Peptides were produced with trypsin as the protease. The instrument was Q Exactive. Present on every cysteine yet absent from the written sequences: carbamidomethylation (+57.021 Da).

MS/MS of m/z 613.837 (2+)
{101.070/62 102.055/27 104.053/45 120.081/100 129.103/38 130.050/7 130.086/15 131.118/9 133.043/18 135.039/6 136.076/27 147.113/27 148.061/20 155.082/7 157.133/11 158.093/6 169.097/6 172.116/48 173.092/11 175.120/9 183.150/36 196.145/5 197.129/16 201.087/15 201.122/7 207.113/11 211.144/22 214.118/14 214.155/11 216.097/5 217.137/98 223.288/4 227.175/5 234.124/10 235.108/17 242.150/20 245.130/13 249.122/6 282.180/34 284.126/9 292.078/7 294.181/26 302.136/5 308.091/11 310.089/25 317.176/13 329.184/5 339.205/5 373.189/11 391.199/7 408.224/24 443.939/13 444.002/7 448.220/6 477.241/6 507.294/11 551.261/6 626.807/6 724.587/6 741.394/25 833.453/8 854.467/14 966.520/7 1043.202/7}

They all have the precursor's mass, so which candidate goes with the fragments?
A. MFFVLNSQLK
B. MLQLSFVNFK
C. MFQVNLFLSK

Best fit: B
The b and y ions that match come to 1 for A, 8 for B and 1 for C.

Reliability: 0.99
Peak labels:
101.070,Imm-Q
104.053,Imm-M
120.081,Imm-F
129.103,y1-H2O
130.086,y1-NH3
147.113,y1
217.137,a2
245.130,b2
294.181,y2
329.184,int QLS
373.189,b3
391.199,y3-NH3
408.224,y3
448.220,int SFVN
507.294,y4
741.394,y6
854.467,y7